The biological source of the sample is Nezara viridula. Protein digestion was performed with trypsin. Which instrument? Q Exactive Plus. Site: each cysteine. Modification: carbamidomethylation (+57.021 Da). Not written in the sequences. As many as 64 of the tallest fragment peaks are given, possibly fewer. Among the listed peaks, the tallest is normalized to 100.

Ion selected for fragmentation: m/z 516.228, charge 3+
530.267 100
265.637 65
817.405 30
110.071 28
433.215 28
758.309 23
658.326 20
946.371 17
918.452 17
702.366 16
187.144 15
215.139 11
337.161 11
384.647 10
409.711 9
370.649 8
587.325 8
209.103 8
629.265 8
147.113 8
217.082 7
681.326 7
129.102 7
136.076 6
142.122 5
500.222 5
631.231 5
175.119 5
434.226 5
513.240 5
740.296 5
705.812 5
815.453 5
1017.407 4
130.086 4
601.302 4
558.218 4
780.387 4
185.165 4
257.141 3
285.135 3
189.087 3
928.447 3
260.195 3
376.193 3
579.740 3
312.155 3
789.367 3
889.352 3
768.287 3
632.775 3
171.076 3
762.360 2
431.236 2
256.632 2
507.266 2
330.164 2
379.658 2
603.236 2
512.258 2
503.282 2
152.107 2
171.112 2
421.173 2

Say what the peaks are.
175.119 -> y1, 376.193 -> y3, 433.215 -> y4, 530.267 -> y5, 265.637 -> y5++, 601.302 -> y6, 658.326 -> y7, 789.367 -> y8, 209.103 -> b2, 337.161 -> b3, 500.222 -> b4, 629.265 -> b5, 758.309 -> b6, 379.658 -> b6++, 889.352 -> b7, 946.371 -> b8, 1017.407 -> b9, 512.258 -> y5-H2O, 513.240 -> y5-NH3, 256.632 -> y5-H2O++, 740.296 -> b6-H2O, 370.649 -> b6-H2O++, 421.173 -> QYE internal, 110.071 -> imm H, 136.076 -> imm Y

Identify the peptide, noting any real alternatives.
AHQYEEMGAPGSNR 0.99

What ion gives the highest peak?
The signal at m/z 530.267 is annotated y5: the last 5 residues (PGSNR), charge 1+.